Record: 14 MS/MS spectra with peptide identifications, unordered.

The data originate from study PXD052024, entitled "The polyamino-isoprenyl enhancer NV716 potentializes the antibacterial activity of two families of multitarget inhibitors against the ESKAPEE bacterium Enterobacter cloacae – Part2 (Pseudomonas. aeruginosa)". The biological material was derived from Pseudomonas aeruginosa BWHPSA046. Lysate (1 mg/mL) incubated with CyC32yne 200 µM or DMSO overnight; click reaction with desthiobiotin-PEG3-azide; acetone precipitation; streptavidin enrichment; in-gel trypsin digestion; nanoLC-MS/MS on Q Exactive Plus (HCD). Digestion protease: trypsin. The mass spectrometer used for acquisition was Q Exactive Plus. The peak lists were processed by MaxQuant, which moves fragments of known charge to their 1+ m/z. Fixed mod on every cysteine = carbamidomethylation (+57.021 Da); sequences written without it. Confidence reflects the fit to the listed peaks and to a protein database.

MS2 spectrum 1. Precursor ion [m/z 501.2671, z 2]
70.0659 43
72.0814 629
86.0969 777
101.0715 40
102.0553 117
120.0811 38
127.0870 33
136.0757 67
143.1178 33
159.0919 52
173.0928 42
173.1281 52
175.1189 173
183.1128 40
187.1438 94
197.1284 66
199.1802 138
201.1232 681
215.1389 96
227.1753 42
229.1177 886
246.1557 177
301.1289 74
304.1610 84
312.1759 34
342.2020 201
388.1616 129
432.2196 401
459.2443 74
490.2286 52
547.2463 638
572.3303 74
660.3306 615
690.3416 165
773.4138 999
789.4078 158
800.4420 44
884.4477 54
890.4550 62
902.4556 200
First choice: VELLDGEAR - 99%
Matched intensity: 80%
Residues whose order the peaks leave open: G6-E7
Fragment ions: imm(V) 72.0814; imm(L/I) 86.0969; imm(E) 102.0553; y1 175.1189; int. LL-CO 199.1802; a2 201.1232; int. LL 227.1753; b2 229.1177; y2 246.1557; b3 342.2020; y4 432.2196; y5 547.2463; y6 660.3306; y7 773.4138; y8-H2O 884.4477; y8 902.4556

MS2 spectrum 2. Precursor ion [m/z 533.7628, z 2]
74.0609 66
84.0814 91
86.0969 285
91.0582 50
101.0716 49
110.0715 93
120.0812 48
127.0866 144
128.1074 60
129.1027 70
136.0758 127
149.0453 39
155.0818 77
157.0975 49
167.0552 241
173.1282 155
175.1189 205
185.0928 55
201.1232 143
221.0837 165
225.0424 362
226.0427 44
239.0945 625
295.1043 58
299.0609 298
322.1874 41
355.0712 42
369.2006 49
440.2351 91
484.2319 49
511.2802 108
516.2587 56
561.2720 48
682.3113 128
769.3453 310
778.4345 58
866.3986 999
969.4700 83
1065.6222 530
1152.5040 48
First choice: VTPSGTEGYR - 99%
Matched intensity: 35%
Residues whose order the peaks leave open: G5-Y9
Fragment ions: imm(T) 74.0609; imm(Y) 136.0758; a2 173.1282; y1 175.1189; b2 201.1232; y9 2+ 484.2319; y6 682.3113; y7 769.3453; y8 866.3986

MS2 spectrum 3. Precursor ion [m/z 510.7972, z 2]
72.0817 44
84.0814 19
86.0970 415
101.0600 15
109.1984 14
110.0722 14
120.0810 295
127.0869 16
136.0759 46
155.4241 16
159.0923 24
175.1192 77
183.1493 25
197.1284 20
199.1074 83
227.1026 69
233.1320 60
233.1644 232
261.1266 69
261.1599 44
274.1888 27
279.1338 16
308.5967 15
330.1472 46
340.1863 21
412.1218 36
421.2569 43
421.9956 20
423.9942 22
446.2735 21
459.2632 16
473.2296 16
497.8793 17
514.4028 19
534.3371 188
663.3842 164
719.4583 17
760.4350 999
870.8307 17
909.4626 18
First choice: LFPELFVR - 99%
Matched intensity: 81%
Residues whose order the peaks leave open: L1-F2
Fragment ions: imm(V) 72.0817; imm(L/I) 86.0970; imm(F) 120.0810; y1 175.1192; int. PE-CO 199.1074; int. PE 227.1026; a2 233.1644; b2 261.1599; y2 274.1888; int. PEL 340.1863; y3 421.2569; y4 534.3371; y5 663.3842; y6 760.4350

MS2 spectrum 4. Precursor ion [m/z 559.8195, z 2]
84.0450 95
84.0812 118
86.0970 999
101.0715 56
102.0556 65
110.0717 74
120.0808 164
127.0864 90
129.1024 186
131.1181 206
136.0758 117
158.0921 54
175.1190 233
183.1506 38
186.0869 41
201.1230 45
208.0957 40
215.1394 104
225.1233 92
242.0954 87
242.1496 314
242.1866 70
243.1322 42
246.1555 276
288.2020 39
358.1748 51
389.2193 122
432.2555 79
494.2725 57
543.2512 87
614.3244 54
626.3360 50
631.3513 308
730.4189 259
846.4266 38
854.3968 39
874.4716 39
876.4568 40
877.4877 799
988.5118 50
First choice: LQFVAQGLSR - 98%
Matched intensity: 67%
Residues whose order the peaks leave open: L1-Q2, A5-Q6, G7-S9
Fragment ions: imm(Q-NH3) 84.0450; imm(L/I) 86.0970; imm(Q) 101.0715; imm(F) 120.0808; y1-NH3 158.0921; y1 175.1190; int. QG 186.0869; int. LS 201.1230; b2-NH3 225.1233; b2 242.1496; b3 389.2193; y4 432.2555; y9-H2O 2+ 494.2725; y6-NH3 614.3244; y6 631.3513; y7 730.4189; y8 877.4877; y9-NH3 988.5118

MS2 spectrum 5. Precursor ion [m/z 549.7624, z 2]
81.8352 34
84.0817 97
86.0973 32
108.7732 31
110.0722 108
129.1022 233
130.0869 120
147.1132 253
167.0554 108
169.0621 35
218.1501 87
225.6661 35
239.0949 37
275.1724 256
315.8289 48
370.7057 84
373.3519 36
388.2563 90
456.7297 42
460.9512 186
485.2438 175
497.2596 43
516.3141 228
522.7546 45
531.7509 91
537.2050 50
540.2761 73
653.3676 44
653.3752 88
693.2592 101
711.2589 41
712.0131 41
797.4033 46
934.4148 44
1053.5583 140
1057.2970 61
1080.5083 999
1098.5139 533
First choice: EGGDSHGAIGAK - 99%
Matched intensity: 54%
Residues whose order the peaks leave open: G3-D4, G7-A8
Fragment ions: imm(K-NH3) 84.0817; imm(L/I) 86.0973; imm(H) 110.0722; y1-H2O 129.1022; y1-NH3 130.0869; y1 147.1132; b2-H2O 169.0621; y2 218.1501; y3 275.1724; y8 2+ 370.7057; y4 388.2563; y10 2+ 456.7297; y11 2+ 485.2438; y6 516.3141; y7 653.3752; b8-H2O 693.2592; b11-H2O 934.4148; precursor 1098.5139

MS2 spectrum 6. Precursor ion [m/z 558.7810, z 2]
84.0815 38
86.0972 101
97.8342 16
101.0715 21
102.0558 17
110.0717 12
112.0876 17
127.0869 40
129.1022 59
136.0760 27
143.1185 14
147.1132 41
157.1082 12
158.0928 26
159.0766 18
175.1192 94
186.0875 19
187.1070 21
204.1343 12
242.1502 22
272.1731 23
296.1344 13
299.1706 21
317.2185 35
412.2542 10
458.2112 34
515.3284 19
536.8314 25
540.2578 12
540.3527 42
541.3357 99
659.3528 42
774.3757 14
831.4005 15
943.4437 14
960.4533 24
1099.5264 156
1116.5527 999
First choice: RWDGVAQER - 90%
Matched intensity: 58%
Residues whose order the peaks leave open: G4-E8
Fragment ions: imm(Q) 101.0715; imm(E) 102.0558; imm(R-NH3) 112.0876; y1-H2O 157.1082; y1-NH3 158.0928; y1 175.1192; b3 458.2112; y6 659.3528; y7 774.3757; y8 960.4533; precursor 1116.5527

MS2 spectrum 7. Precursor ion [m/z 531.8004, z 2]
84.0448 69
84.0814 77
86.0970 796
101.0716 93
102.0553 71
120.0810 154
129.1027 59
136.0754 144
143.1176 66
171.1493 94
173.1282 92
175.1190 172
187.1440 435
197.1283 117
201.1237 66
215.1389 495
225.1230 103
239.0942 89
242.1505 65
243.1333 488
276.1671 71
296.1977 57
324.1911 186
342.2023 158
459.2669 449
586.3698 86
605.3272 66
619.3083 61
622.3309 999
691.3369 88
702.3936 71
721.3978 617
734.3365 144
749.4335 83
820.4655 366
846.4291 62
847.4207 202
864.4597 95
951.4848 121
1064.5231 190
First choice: ELVVYGGIGR - 99%
Matched intensity: 65%
Residues whose order the peaks leave open: E1-L2, G6-G9
Fragment ions: imm(E-H2O) 84.0448; imm(L/I) 86.0970; a1 102.0553; imm(Y) 136.0754; y1 175.1190; a2 215.1389; b2-H2O 225.1230; b2 243.1333; b3-H2O 324.1911; b3 342.2023; y5 459.2669; y6 622.3309; y7 721.3978; y8 820.4655

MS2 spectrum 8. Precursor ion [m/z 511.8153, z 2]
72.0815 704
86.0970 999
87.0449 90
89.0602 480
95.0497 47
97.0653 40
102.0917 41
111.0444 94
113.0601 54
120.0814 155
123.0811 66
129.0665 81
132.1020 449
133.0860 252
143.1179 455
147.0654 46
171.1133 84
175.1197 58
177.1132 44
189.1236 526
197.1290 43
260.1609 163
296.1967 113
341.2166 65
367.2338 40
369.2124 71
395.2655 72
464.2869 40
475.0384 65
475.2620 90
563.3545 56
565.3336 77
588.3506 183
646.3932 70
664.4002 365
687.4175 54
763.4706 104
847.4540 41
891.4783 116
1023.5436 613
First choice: TPGLPVVVAGI - 99%
Matched intensity: 57%
Residues whose order the peaks leave open: T1-L4, P5-V6
Fragment ions: imm(V) 72.0815; imm(L/I) 86.0970; int. AG 129.0665; y1 132.1020; a2 171.1133; y2 189.1236; int. PV 197.1290; y3 260.1609; int. PVV 296.1967; y4-H2O 341.2166; int. GLPV 367.2338; b4 369.2124; int. PVVV 395.2655; int. PGLPV 464.2869; int. PGLPVV 563.3545; b6 565.3336; b7-H2O 646.3932; b7 664.4002; b8 763.4706

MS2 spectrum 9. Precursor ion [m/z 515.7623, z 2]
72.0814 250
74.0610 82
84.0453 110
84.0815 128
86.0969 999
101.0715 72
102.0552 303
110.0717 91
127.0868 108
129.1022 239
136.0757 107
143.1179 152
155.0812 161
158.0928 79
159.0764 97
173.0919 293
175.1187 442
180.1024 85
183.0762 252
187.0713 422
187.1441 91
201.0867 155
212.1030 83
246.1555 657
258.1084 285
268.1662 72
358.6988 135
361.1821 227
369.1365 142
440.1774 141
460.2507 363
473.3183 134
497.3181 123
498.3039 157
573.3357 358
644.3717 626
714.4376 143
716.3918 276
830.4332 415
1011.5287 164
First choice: EAGEALVDAR - 99%
Matched intensity: 72%
Residues whose order the peaks leave open: E1-A2
Fragment ions: imm(V) 72.0814; imm(E-H2O) 84.0453; imm(L/I) 86.0969; a1 102.0552; y1-NH3 158.0928; int. GE-CO 159.0764; a2 173.0919; y1 175.1187; b2-H2O 183.0762; int. GE 187.0713; b2 201.0867; y2 246.1555; b3 258.1084; y3 361.1821; b4-H2O 369.1365; b5-H2O 440.1774; y4 460.2507; y5 573.3357; y6 644.3717; y8 830.4332

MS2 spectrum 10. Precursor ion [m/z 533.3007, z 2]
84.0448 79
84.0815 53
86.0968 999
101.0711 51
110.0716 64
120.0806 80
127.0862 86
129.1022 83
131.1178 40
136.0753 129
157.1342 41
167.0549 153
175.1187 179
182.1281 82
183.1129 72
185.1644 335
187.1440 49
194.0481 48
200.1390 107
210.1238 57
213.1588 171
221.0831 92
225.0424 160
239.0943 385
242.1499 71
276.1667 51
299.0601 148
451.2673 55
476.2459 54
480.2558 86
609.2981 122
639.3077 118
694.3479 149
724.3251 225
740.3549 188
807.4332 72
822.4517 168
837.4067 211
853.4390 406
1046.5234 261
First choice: LVLTYAETR - 99%
Matched intensity: 45%
Residues whose order the peaks leave open: L1-V2, A6-E7
Fragment ions: imm(E-H2O) 84.0448; imm(L/I) 86.0968; imm(Y) 136.0753; y1 175.1187; a2 185.1644; b2 213.1588; y2 276.1667; y4 476.2459; y5 639.3077; y6 740.3549; y7 853.4390

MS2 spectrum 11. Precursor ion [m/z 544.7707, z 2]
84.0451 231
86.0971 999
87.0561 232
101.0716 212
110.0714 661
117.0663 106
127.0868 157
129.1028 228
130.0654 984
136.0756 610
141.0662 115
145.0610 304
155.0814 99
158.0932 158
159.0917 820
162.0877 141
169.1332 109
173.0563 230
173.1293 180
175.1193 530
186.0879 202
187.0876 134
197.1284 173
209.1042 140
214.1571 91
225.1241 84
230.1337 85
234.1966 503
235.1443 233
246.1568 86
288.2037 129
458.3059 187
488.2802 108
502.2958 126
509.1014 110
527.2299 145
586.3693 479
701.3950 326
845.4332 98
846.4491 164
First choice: GDNTDGAGLLR - 99%
Matched intensity: 35%
Residues whose order the peaks leave open: G1-D2, N3-T4, G6-A7, G8-L9
Fragment ions: imm(L/I) 86.0971; imm(N) 87.0561; a2 145.0610; y1-NH3 158.0932; b2 173.0563; y1 175.1193; int. GAG 186.0879; y2 288.2037; y4 458.3059; y6 586.3693; y7 701.3950

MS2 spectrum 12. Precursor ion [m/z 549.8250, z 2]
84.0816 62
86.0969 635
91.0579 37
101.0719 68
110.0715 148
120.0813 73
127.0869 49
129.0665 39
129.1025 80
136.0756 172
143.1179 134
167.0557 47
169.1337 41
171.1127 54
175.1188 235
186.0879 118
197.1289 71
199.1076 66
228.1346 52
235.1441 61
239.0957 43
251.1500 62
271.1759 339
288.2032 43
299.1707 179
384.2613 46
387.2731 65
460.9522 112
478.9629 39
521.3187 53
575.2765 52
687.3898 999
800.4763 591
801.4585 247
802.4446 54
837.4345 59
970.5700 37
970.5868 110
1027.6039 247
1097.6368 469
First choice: AGGILHYVLR - 99%
Matched intensity: 70%
Residues whose order the peaks leave open: H6-Y7
Fragment ions: imm(L/I) 86.0969; a2 101.0719; imm(H) 110.0715; b2 129.0665; imm(Y) 136.0756; int. GI-CO 143.1179; int. GI 171.1127; y1 175.1188; b3 186.0879; int. GGI 228.1346; int. LH 251.1500; y2-NH3 271.1759; y2 288.2032; b4 299.1707; y3 387.2731; y5 687.3898; y6 800.4763; y8 970.5868; y9 1027.6039

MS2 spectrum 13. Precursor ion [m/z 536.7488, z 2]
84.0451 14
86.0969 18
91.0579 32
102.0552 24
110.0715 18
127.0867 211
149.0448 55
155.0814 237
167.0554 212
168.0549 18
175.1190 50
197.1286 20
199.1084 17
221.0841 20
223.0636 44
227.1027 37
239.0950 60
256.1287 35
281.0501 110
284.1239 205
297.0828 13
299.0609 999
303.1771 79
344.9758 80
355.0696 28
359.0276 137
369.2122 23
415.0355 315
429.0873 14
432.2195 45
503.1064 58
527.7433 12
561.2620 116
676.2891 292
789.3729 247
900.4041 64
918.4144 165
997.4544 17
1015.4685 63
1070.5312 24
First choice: GPELDEEQR - 99%
Matched intensity: 46%
Residues whose order the peaks leave open: none
Fragment ions: imm(E-H2O) 84.0451; imm(L/I) 86.0969; imm(E) 102.0552; a2 127.0867; b2 155.0814; y1 175.1190; int. PE-CO 199.1084; int. PE 227.1027; a3 256.1287; b3 284.1239; y2 303.1771; y3 432.2195; precursor-H2O 2+ 527.7433; y4 561.2620; y5 676.2891; y6 789.3729; y7-H2O 900.4041; y7 918.4144; y8-H2O 997.4544; y8 1015.4685

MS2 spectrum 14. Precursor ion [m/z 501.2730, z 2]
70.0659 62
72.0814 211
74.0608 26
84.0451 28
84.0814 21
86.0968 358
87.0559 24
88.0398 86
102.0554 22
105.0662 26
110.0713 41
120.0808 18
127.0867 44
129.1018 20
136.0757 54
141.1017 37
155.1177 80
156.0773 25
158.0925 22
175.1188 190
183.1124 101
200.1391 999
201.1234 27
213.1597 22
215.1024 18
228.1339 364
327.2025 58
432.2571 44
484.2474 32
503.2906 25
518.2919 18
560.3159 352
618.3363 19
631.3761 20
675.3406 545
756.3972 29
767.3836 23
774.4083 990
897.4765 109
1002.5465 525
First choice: NIVDGASAVR - 99%
Matched intensity: 76%
Residues whose order the peaks leave open: N1-I2, S7-V9
Fragment ions: imm(V) 72.0814; imm(L/I) 86.0968; a1 87.0559; imm(D) 88.0398; y1-NH3 158.0925; y1 175.1188; a2 200.1391; int. IV 213.1597; int. VD 215.1024; b2 228.1339; b3 327.2025; y4 432.2571; y5 503.2906; y6 560.3159; y7 675.3406; y8-H2O 756.3972; y8 774.4083